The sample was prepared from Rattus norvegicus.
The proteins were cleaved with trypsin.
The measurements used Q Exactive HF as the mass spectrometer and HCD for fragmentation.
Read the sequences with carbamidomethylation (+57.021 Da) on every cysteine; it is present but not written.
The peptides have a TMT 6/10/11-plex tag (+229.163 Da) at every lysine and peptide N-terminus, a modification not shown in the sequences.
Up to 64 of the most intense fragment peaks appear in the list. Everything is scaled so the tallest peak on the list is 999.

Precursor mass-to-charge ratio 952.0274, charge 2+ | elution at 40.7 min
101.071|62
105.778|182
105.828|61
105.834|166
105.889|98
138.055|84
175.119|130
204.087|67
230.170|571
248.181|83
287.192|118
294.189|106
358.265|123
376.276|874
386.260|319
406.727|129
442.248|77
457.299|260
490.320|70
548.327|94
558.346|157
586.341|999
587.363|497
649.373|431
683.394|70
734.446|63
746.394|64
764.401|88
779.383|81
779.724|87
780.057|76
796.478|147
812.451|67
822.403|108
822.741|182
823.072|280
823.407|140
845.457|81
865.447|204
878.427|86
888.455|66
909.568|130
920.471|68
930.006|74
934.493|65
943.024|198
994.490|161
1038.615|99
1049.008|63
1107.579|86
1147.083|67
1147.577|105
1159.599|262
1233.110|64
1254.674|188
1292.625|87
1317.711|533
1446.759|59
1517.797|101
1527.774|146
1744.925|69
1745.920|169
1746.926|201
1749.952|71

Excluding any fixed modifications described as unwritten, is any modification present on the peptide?
No reportable modification.

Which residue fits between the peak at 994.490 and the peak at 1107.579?
Spacing 113.089 -> leucine or isoleucine (L/I), residue mass 113.084.

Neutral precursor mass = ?
The expression (m/z − 1.00728) × 2 evaluates to 1902.040 Da.

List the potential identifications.
GVAEPLLETDTGDK, probability 99%

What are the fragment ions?
230.170 -> whole tag, 287.192 -> b1+, 358.265 -> a2+, 376.276 -> y1+, 386.260 -> b2+, 457.299 -> b3+, 548.327 -> y3+, 558.346 -> a4+, 586.341 -> b4+, 649.373 -> y4+, 683.394 -> b5+, 746.394 -> y5-H2O+, 764.401 -> y5+, 796.478 -> b6+, 865.447 -> y6+, 909.568 -> b7+, 943.024 -> parent-H2O++, 994.490 -> y7+, 1038.615 -> b8+, 1107.579 -> y8+, 1254.674 -> b10+, 1317.711 -> y10+, 1446.759 -> y11+, 1517.797 -> y12+, 1527.774 -> b13+